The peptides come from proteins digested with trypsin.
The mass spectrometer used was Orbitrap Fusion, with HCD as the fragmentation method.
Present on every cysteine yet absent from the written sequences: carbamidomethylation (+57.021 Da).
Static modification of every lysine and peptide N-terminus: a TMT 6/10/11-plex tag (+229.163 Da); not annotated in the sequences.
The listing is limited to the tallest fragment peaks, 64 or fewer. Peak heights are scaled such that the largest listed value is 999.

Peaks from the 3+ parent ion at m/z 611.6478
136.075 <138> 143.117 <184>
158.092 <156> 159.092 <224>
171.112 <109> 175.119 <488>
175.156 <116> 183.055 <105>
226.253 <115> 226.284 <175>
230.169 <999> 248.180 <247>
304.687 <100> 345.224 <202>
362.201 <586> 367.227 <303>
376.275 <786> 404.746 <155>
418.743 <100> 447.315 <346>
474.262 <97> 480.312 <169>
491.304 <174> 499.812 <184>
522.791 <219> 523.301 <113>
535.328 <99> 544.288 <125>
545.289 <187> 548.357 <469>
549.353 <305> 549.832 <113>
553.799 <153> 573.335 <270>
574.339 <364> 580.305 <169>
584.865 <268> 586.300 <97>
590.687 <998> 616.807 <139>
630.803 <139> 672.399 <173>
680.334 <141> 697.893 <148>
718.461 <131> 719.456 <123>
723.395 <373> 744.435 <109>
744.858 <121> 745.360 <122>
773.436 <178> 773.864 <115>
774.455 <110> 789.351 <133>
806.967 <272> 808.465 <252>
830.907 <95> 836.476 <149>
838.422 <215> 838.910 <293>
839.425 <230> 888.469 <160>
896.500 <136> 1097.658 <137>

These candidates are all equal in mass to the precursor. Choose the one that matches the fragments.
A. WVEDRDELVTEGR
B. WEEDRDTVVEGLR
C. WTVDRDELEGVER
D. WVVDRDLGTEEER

B; WEEDRDTVVEGLR.

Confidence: near certain
Fragment assignments: y1 = 175.119; y3 = 345.224; y4 = 474.262; y5 = 573.335; y6 = 672.399; y7 = 773.436; y8 = 888.469; y9(2+) = 522.791; y10(2+) = 580.305; b2 = 545.289; b4 = 789.351; b8(2+) = 630.803; b9(2+) = 680.334; b10(2+) = 744.858; y1-NH3 = 158.092; W immonium = 159.092; whole tag = 230.169; b10(2+)+i = 745.360